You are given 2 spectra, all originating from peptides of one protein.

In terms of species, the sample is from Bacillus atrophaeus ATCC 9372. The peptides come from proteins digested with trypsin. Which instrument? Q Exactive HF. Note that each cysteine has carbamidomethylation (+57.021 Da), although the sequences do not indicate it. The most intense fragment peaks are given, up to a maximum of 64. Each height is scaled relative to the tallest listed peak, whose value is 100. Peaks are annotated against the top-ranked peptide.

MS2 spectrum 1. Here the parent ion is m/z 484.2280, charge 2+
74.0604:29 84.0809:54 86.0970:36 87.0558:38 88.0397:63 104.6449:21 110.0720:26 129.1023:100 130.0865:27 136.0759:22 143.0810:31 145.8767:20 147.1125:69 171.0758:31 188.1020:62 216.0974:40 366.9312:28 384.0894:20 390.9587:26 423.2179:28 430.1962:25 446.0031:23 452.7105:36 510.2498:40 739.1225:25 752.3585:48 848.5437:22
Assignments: 147.1125 is y1, 423.2179 is y3, 510.2498 is y4, 752.3585 is y7, 216.0974 is b2, 129.1023 is y1-H2O, 130.0865 is y1-NH3, 87.0558 is a1, 188.1020 is a2, 74.0604 is Imm-T, 84.0809 is Imm-K-NH3
Top candidate: NTGNASFEK
Match confidence: 0.99

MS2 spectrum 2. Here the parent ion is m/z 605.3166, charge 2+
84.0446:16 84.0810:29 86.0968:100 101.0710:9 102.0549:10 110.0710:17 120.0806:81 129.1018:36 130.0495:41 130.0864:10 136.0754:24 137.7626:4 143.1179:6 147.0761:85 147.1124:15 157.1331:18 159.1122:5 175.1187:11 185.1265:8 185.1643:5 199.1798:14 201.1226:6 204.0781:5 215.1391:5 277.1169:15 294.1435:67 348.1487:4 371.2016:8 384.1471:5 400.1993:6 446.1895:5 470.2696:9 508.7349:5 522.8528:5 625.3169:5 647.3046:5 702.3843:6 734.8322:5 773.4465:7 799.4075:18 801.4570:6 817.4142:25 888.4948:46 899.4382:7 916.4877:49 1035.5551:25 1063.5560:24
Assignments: 147.0761 is y1, 294.1435 is y2, 371.2016 is b3, 470.2696 is b4, 817.4142 is b7, 916.4877 is b8, 1063.5560 is b9, 130.0495 is y1-NH3, 277.1169 is y2-NH3, 799.4075 is b7-H2O, 888.4948 is a8, 1035.5551 is a9, 84.0446 is Imm-Q-NH3, 101.0710 is Imm-Q, 120.0806 is Imm-F, 136.0754 is Imm-Y
Top candidate: DVRVPYSVFQ
Match confidence: 0.99

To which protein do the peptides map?
DUF3298/DUF4163 domain-containing protein (BATR1942_17535, A0ABM5M2H0).

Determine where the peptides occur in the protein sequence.
NTGNASFEK (57-65), DVRVPYSVFQ (216-225).

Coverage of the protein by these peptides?
The peptides cover 19 of the 225 residues, i.e. 8%.